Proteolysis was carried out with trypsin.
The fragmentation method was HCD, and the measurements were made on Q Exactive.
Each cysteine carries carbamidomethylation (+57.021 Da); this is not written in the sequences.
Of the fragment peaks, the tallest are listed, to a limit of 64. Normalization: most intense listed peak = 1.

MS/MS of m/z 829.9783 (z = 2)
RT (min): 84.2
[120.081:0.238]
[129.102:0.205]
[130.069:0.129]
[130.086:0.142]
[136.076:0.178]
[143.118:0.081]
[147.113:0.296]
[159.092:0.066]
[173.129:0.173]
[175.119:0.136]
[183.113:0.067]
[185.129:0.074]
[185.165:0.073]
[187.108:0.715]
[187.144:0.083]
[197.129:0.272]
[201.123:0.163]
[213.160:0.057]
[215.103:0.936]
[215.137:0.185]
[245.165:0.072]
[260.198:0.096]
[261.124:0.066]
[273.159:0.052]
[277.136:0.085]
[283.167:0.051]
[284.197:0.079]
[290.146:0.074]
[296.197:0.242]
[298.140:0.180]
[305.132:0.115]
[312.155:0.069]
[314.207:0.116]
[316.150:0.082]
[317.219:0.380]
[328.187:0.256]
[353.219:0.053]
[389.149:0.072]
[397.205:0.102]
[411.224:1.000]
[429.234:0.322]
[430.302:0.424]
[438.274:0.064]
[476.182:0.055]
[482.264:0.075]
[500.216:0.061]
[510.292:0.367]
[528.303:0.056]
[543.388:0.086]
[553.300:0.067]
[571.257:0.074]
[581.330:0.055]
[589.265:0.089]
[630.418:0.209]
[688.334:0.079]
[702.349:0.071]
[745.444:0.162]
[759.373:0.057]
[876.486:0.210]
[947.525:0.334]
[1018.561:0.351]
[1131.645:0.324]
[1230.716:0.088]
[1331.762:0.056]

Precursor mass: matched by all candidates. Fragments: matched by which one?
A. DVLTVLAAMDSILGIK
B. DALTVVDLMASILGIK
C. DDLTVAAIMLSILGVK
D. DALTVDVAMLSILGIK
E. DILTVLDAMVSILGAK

A fits best.

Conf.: 99%
Peak annotations: 129.102 y1-H2O | 130.086 y1-NH3 | 147.113 y1 | 173.129 internal TV-CO | 183.113 internal TV-H2O | 185.129 internal LA | 185.165 internal VL-CO | 187.108 a2 | 201.123 internal TV | 213.160 internal VL | 215.103 b2 | 260.198 y2 | 284.197 internal VLA | 296.197 internal VLT-H2O | 298.140 internal DSI-H2O | 314.207 internal VLT | 316.150 internal DSI | 317.219 y3 | 328.187 b3 | 389.149 internal AAMD | 411.224 b4-H2O | 429.234 b4 | 430.302 y4 | 510.292 b5-H2O | 528.303 b5 | 543.388 y5 | 630.418 y6 | 745.444 y7 | 876.486 y8 | 947.525 y9 | 1018.561 y10 | 1131.645 y11 | 1230.716 y12 | 1331.762 y13